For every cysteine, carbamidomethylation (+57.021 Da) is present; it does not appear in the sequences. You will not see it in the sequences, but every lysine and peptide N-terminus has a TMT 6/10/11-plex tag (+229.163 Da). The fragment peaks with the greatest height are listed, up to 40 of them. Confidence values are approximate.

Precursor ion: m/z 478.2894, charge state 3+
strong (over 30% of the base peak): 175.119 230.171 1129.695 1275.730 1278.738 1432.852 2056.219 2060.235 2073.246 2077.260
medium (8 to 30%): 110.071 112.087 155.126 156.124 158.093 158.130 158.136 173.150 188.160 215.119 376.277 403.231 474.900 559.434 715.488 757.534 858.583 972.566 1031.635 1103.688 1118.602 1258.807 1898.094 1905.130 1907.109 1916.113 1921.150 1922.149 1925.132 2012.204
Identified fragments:
112.087 → imm. R-NH3
158.093 → y1-NH3
175.119 → y1
230.171 → whole tag
403.231 → y3
559.434 → a1
715.488 → b2
1129.695 → b6
1432.852 → precursor
Possible peptides: {"KQISDVER": "95%"}
Precursor mass error: +0.9 ppm | Cleavages seen: 4 of 7 | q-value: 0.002 | Protein match: Protein diaphanous homolog 1 (DIAPH1, O60610) | Taxon: Homo sapiens

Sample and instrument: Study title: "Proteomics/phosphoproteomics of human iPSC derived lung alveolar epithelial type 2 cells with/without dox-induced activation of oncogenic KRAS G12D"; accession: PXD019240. The sample analysed here came from Homo sapiens. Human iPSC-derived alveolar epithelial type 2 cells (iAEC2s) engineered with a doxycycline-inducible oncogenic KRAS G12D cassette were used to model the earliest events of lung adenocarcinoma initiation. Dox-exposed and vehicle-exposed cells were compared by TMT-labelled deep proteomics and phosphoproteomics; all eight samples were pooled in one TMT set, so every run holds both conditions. Digestion of the proteins employed trypsin. Mass spectrometer used: Q Exactive HF-X. The software merged each recognised isotope cluster into one peak at charge 1.